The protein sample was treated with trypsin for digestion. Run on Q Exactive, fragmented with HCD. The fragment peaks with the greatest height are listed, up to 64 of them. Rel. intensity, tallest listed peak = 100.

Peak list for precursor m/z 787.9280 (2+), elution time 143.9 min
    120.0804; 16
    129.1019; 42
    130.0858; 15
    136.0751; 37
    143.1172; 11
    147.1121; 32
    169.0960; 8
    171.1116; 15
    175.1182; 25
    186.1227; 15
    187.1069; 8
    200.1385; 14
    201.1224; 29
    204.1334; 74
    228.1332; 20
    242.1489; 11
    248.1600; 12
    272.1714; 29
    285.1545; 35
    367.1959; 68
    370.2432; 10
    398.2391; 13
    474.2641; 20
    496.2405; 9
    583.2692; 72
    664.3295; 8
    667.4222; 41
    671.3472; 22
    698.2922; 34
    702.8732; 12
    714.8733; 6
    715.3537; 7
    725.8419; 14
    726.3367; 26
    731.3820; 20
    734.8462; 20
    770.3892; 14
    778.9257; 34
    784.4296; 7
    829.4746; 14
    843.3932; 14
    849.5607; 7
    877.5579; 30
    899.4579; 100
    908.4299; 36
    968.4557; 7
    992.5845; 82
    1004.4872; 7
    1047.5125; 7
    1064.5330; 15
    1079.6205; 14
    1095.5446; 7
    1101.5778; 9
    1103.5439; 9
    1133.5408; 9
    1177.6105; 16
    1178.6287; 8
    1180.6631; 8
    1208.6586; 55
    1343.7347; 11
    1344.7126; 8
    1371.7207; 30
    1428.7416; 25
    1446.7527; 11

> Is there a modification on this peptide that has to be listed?
Yes, modified as follows: deamidation on N9.

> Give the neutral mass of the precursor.
The expression (m/z − 1.00728) × 2 evaluates to 1573.841 Da.

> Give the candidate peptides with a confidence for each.
1. LGNLLRPLN(deam)SEYGK 99%

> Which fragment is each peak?
* 147.11 = y1
* 204.13 = y2
* 367.20 = y3
* 496.24 = y4
* 583.27 = y5
* 698.29 = y6
* 908.43 = y8
* 1064.53 = y9
* 1177.61 = y10
* 702.87 = y12(2+)
* 731.38 = y13(2+)
* 171.11 = b2
* 285.15 = b3
* 398.24 = b4
* 667.42 = b6
* 877.56 = b8
* 992.58 = b9
* 1079.62 = b10
* 1208.66 = b11
* 1371.72 = b12
* 1428.74 = b13
* 714.87 = b13(2+)
* 129.10 = y1-H2O
* 130.09 = y1-NH3
* 186.12 = y2-H2O
* 187.11 = y2-NH3
* 1047.51 = y9-NH3
* 143.12 = a2
* 370.24 = a4
* 849.56 = a8
* 1180.66 = a11
* 1343.73 = a12
* 778.93 = parent-H2O(2+)
* 200.14 = internal-NL-CO
* 228.13 = internal-NL
* 136.08 = imm. Y